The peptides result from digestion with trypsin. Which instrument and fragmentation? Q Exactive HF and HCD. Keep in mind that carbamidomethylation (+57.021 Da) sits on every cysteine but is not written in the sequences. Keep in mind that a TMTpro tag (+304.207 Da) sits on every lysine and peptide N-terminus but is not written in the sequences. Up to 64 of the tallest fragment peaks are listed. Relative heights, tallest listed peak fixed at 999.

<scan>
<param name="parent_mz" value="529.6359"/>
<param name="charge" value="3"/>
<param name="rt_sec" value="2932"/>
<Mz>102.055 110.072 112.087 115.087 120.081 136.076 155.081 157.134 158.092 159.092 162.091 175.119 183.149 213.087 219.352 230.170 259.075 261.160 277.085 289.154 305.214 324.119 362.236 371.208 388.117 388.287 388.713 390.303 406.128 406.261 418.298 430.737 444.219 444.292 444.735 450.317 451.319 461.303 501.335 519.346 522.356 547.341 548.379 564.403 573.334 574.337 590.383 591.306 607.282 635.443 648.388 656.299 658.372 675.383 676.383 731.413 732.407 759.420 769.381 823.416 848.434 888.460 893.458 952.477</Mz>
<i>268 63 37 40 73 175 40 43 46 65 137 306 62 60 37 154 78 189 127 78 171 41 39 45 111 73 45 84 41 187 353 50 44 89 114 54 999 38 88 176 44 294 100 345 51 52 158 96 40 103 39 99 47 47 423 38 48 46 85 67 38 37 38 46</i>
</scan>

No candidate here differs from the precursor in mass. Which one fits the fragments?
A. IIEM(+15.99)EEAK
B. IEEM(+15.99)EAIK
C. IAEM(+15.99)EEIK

B, i.e. IEEM(+15.99)EAIK.

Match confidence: 99%
Marked peaks: {"451.319": "y1+", "564.403": "y2+", "635.443": "y3+", "418.298": "b1+", "547.341": "b2+", "676.383": "b3+", "823.416": "b4+", "658.372": "b3-H2O+", "759.420": "b4-CH4SO+", "888.460": "b5-CH4SO+", "390.303": "a1+", "519.346": "a2+", "648.388": "a3+", "259.075": "int(EM(+15.99)-H2O)", "277.085": "int(EM(+15.99))", "388.117": "int(EEM(+15.99)-H2O)", "406.128": "int(EEM(+15.99))", "102.055": "E immonium", "305.214": "tag ion"}